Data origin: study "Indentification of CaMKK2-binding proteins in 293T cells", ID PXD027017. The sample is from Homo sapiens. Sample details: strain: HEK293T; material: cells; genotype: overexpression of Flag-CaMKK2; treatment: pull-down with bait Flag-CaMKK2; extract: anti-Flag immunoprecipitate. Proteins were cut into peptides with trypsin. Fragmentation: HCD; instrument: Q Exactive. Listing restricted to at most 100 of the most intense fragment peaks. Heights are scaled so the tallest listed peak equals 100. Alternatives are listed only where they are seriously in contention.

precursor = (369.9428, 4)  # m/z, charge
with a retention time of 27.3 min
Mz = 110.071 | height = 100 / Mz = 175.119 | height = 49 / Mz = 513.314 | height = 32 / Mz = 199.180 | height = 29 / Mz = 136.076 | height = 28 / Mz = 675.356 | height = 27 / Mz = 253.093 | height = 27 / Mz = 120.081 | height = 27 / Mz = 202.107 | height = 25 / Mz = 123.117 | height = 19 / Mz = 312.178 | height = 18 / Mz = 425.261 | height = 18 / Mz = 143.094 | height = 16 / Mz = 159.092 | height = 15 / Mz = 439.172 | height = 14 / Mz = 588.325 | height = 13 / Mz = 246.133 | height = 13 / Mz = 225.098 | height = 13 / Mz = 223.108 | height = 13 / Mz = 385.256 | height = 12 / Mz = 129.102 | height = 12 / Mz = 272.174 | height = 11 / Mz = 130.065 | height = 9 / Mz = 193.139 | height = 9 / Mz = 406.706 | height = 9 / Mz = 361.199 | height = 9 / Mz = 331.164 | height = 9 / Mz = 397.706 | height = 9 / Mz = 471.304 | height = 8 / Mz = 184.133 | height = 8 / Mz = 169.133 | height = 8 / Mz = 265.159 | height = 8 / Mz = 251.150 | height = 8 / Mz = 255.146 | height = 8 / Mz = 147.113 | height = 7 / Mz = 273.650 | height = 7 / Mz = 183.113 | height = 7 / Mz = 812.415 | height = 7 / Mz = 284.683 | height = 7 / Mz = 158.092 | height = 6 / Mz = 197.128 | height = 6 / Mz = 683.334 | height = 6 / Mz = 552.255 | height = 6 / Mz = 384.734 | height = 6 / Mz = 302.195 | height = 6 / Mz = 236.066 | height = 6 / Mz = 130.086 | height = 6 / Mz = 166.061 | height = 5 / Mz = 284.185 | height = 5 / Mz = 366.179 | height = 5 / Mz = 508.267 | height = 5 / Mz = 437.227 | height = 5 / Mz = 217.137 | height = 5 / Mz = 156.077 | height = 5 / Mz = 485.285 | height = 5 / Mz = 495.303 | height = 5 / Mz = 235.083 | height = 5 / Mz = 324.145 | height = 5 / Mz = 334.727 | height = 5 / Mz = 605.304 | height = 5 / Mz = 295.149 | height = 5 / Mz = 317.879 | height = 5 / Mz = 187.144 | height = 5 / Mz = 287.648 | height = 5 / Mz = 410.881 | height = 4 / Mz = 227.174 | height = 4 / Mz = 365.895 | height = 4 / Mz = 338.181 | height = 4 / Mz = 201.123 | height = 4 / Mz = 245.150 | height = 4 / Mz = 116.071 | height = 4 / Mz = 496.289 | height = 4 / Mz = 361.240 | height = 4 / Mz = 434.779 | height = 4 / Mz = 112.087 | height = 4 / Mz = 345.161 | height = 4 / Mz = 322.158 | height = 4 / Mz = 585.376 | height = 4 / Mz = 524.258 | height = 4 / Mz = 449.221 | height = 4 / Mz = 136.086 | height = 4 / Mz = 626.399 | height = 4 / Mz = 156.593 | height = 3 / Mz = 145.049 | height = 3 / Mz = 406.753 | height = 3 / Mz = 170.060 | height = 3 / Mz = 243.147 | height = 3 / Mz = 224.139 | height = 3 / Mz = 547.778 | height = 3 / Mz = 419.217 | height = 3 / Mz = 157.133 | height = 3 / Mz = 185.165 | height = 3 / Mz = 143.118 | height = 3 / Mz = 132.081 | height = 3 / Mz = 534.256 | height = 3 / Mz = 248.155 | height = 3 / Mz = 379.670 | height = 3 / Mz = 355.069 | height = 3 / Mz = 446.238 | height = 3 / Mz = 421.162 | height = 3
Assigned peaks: 175.119 -> y1, 312.178 -> y2, 156.593 -> y2++, 425.261 -> y3, 588.325 -> y4, 675.356 -> y5, 338.181 -> y5++, 812.415 -> y6, 366.179 -> b3, 552.255 -> b4, 158.092 -> y1-NH3, 295.149 -> y2-NH3, 397.706 -> y6-H2O++, 547.778 -> y8-NH3++, 201.123 -> a2, 524.258 -> a4, 437.227 -> int HWI, 439.172 -> int DHW, 110.071 -> imm H, 112.087 -> imm R-NH3, 136.076 -> imm Y, 159.092 -> imm W
Top hit: LDHWIHSYLHR [very strong]
Modified residues: none | Formula: C69H97N21O16 | Error: -0.1 ppm | Intensity explained: 38% | Bond coverage: 8 of 10 | Protein match: 1-phosphatidylinositol 4,5-bisphosphate phosphodiesterase delta-3 (PLCD3, Q8N3E9) | Residues: 183-193 | Species: Homo sapiens | Residues the ladder does not order: L1-H3